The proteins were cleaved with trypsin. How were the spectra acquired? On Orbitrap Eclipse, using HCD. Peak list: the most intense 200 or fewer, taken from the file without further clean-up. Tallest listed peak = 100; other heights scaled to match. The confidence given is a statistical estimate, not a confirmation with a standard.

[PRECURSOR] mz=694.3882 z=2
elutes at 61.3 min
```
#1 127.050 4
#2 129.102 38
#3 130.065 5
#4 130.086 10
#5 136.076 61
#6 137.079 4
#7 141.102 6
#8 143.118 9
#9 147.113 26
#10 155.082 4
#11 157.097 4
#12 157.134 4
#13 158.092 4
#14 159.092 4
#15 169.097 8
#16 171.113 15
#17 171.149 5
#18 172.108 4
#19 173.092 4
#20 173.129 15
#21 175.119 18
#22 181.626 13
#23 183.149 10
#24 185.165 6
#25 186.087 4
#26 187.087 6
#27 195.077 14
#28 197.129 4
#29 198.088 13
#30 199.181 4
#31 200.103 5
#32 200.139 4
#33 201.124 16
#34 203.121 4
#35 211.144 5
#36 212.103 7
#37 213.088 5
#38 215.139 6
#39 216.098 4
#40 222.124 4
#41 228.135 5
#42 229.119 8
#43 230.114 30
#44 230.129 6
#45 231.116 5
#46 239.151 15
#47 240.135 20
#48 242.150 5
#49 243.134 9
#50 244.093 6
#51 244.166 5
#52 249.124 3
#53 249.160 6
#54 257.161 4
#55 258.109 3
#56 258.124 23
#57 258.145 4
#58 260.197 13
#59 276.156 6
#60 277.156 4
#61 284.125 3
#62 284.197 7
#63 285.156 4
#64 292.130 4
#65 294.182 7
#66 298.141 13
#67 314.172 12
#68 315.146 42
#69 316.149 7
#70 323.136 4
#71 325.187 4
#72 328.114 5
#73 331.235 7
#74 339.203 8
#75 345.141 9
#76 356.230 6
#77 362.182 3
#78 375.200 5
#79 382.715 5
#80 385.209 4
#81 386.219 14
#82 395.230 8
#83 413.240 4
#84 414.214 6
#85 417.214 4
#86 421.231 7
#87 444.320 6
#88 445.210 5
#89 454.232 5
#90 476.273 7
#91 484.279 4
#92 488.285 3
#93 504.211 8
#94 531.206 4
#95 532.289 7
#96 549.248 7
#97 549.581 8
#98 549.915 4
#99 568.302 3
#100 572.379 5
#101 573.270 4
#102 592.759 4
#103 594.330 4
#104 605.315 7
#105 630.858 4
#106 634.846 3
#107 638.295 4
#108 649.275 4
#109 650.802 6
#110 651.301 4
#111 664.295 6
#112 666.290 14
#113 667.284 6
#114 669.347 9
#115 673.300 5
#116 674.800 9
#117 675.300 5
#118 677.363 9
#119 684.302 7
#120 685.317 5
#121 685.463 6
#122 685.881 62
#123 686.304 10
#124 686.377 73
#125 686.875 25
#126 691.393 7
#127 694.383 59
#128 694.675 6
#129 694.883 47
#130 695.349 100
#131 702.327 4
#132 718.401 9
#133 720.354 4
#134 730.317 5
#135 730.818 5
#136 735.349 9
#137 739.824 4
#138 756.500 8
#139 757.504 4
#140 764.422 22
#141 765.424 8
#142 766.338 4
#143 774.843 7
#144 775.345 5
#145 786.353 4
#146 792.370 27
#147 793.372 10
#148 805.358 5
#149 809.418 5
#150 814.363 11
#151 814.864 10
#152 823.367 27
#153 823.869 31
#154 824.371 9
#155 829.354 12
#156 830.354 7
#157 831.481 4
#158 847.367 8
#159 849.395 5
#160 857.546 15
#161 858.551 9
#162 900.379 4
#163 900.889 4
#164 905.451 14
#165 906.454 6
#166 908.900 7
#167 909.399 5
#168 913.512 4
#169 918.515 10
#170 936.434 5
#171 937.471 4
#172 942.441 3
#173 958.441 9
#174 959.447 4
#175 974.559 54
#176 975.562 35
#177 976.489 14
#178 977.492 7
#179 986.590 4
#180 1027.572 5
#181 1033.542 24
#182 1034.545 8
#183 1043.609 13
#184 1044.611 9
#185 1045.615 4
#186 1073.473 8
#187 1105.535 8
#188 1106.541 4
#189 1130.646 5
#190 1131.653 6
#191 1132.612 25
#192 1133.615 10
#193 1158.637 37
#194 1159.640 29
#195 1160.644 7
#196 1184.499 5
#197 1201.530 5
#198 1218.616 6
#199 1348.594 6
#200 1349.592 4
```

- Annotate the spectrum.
  * 147.11 = y1 +K
* 421.23 = y3 +HH
* 568.30 = y4 +F
* 764.42 = y6 +PV
* 382.72 = y6^2
* 974.56 = y8 +PI
* 1130.65 = y10 +GV
* 258.12 = b2 +AW
* 315.15 = b3 +G
* 414.21 = b4 +V
* 129.10 = y1-18
* 130.09 = y1-17
* 230.13 = a2
* 386.22 = a4
* 694.38 = p^2
* 159.09 = imm(W)
* 316.15 = b3 M+1
* 694.88 = p^2 M+1
* 765.42 = y6 M+1
* 975.56 = y8 M+1
* 1131.65 = y10 M+1

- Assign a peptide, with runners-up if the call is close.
  AWGVPIPVFHHK (confidence 98%)
Probable co-eluting peptide: AVLEALGSC[Carbamidomethyl]LNNK/2 at m/z 694.87, with b2 171.11, b3 284.20, y3 375.20, b4 413.24, b5 484.28, y4 488.29, y6 735.35, y7 792.37, y8 905.45, y9 976.49, y10 1105.54, y11 1218.62